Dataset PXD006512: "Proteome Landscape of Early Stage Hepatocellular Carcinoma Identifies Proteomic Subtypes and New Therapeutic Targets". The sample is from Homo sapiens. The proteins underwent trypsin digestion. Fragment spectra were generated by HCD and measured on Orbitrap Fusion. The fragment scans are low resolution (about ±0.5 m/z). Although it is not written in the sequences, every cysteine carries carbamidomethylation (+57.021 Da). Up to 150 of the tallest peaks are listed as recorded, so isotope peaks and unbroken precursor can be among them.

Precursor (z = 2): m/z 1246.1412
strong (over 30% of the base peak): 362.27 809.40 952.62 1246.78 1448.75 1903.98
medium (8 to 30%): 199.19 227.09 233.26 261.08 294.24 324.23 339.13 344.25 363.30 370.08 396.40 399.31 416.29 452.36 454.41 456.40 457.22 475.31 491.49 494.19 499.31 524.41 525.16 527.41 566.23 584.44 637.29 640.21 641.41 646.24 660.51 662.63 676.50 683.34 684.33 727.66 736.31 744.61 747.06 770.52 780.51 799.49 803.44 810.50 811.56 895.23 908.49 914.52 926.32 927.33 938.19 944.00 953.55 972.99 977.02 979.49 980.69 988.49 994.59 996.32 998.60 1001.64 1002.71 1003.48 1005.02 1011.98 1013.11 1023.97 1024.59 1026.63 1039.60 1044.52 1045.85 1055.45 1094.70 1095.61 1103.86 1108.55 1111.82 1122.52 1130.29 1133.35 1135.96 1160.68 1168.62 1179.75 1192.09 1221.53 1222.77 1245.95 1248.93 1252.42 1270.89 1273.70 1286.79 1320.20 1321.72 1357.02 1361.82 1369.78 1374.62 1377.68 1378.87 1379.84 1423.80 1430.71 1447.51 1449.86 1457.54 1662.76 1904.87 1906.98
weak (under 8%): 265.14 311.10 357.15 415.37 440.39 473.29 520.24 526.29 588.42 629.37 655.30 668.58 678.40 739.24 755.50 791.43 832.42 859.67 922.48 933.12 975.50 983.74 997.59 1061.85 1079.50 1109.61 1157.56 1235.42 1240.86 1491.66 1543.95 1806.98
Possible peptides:
- LLPYTPGSDVAGVIEAVGDNASAFK | 99%
PTMs: none
Elemental formula: C112H175N27O37
Error: +1.5 ppm
Share of listed intensity explained: 25%
Cleavages seen: 16 of 24
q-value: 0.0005
Source protein: Quinone oxidoreductase (CRYZ, Q08257)
Species: Homo sapiens
Observed mass: 2490.268 Da
Stretches of unproven order: G7-S8, D9-V10, G12-V13, G18-D19, N20-A21, S22-A23, F24-K25
Labelled peaks: [(199.19, "a2"), (227.09, "b2"), (294.24, "y2"), (324.23, "b3"), (452.36, "y4"), (588.42, "b5"), (637.29, "y6"), (809.40, "y8"), (810.50, "y8 iso1"), (908.49, "y9"), (952.62, "y20++"), (979.49, "y10"), (1003.48, "y21++"), (1108.55, "y11"), (1109.61, "y11 iso1"), (1133.35, "y23++"), (1221.53, "y12"), (1377.68, "y14"), (1378.87, "y14 iso1"), (1430.71, "y15-H2O"), (1448.75, "y15"), (1449.86, "y15 iso1"), (1662.76, "y17"), (1806.98, "y19"), (1903.98, "y20"), (1904.87, "y20 iso1")]